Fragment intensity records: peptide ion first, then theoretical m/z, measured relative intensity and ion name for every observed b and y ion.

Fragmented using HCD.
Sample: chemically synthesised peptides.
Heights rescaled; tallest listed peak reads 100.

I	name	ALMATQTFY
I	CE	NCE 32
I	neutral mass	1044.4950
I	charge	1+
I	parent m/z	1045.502
182.081(10) = y1|185.128(54) = b2|316.169(100) = b3|329.150(30) = y2|387.206(37) = b4
430.197(11) = y3|488.254(22) = b5|558.256(6) = y4|616.312(8) = b6|659.304(2) = y5
717.360(12) = b7

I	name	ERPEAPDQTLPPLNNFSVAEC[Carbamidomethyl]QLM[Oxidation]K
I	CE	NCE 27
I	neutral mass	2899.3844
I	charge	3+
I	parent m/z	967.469
147.113(5) = y1|286.151(2) = b2|294.148(6) = y2|462.215(4) = b8(2+)|512.246(2) = b4
512.738(12) = b9(2+)|569.280(2) = b10(2+)|583.283(8) = b5|617.807(2) = b11(2+)|695.321(3) = y5
779.897(2) = b14(2+)|795.363(7) = b7|824.364(4) = y6|833.900(2) = y14(2+)|882.426(100) = y15(2+)
895.401(12) = y7|910.452(5) = b16(2+)|923.422(6) = b8|938.968(4) = y16(2+)|994.470(7) = y8
1024.469(12) = b9|1081.502(17) = y9|1137.553(74) = b10|1228.570(6) = y10|1342.613(2) = y11
1444.743(2) = b13|1456.656(2) = y12|1666.793(4) = y14|1763.845(10) = y15

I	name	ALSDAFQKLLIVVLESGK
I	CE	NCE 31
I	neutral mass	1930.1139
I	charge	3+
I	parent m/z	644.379
147.113(8) = y1|185.128(49) = b2|204.134(13) = y2|267.150(2) = y5(2+)|272.160(7) = b3
291.166(47) = y3|316.684(2) = y6(2+)|366.219(2) = y7(2+)|387.187(7) = b4|420.209(39) = y4
422.761(2) = y8(2+)|431.227(13) = b8(2+)|458.225(6) = b5|487.769(14) = b9(2+)|533.293(70) = y5
544.311(14) = b10(2+)|599.892(5) = y11(2+)|600.853(7) = b11(2+)|605.293(7) = b6|632.361(94) = y6
650.387(3) = b12(2+)|663.921(3) = y12(2+)|731.430(95) = y7|733.352(13) = b7|737.456(12) = y13(2+)
772.974(17) = y14(2+)|830.488(14) = y15(2+)|844.514(68) = y8|861.446(26) = b8|874.004(100) = y16(2+)
930.546(5) = y17(2+)|957.598(27) = y9|974.531(42) = b9|1070.682(16) = y10|1087.615(37) = b10
1198.777(9) = y11|1200.699(12) = b11|1299.767(2) = b12|1326.836(4) = y12

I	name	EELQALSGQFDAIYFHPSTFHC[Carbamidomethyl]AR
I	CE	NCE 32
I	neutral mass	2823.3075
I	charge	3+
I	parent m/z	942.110
175.119(7) = y1|246.156(2) = y2|259.092(31) = b2|372.177(10) = b3|406.187(5) = y3
488.227(2) = y8(2+)|500.235(3) = b4|543.246(7) = y4|556.756(6) = y9(2+)|571.272(12) = b5
630.291(3) = y10(2+)|690.314(4) = y5|711.822(6) = y11(2+)|768.364(4) = y12(2+)|791.362(6) = y6
803.883(15) = y13(2+)|861.396(5) = y14(2+)|878.394(6) = y7|934.930(9) = y15(2+)|975.447(100) = y8
998.960(4) = y16(2+)|1027.470(18) = y17(2+)|1070.987(38) = y18(2+)|1112.505(38) = y9|1127.529(17) = y19(2+)
1163.047(16) = y20(2+)|1210.071(1) = b21(2+)|1218.564(4) = b11|1227.076(3) = y21(2+)|1259.574(22) = y10
1422.637(27) = y11|1535.721(6) = y12|1606.758(4) = y13|1721.785(2) = y14|1868.854(2) = y15

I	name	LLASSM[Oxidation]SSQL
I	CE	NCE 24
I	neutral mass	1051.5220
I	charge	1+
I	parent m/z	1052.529
260.160(4) = y2|434.225(4) = y4|472.277(3) = b5|581.260(23) = y5|619.312(29) = b6
668.292(27) = y6|706.344(30) = b7|755.324(42) = y7|793.376(31) = b8|826.361(51) = y8
921.435(100) = b9|939.445(6) = y9

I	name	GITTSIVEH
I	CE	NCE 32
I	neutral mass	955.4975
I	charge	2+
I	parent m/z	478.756
156.077(100) = y1|171.113(70) = b2|272.160(15) = b3|285.119(65) = y2|384.188(61) = y3
497.272(22) = y4|573.324(23) = b6|584.304(91) = y5|685.352(50) = y6|786.399(91) = y7

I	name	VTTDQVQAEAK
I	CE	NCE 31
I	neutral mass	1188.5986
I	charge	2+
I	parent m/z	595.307
147.113(10) = y1|201.123(51) = b2|218.150(23) = y2|347.193(9) = y3|387.211(3) = y7(2+)
417.198(5) = b4|418.230(22) = y4|444.725(4) = y8(2+)|495.249(14) = y9(2+)|545.257(9) = b5
545.772(11) = y10(2+)|546.288(40) = y5|644.325(4) = b6|645.357(38) = y6|773.415(29) = y7
843.421(6) = b8|888.442(47) = y8|972.463(4) = b9|989.490(100) = y9|1090.537(22) = y10

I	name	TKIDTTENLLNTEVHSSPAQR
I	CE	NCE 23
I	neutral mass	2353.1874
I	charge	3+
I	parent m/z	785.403
175.119(7) = y1|230.150(50) = b2|343.234(24) = b3|391.699(15) = y7(2+)|441.233(14) = y8(2+)
458.261(14) = b4|471.267(12) = y4|508.767(3) = b9(2+)|556.278(3) = y10(2+)|558.299(13) = y5
559.309(7) = b5|613.300(11) = y11(2+)|645.331(24) = y6|660.356(5) = b6|669.842(10) = y12(2+)
672.854(4) = b12(2+)|726.384(5) = y13(2+)|737.375(7) = b13(2+)|782.390(31) = y7|783.405(23) = y14(2+)
786.909(6) = b14(2+)|789.399(6) = b7|847.926(14) = y15(2+)|855.439(15) = b15(2+)|881.459(11) = y8
898.450(19) = y16(2+)|898.955(22) = b16(2+)|903.442(5) = b8|942.471(7) = b17(2+)|948.974(25) = y17(2+)
1006.488(71) = y18(2+)|1010.501(5) = y9|1016.526(6) = b9|1063.030(100) = y19(2+)|1111.549(3) = y10
1129.610(4) = b10|1225.592(7) = y11|1243.653(3) = b11|1344.701(4) = b12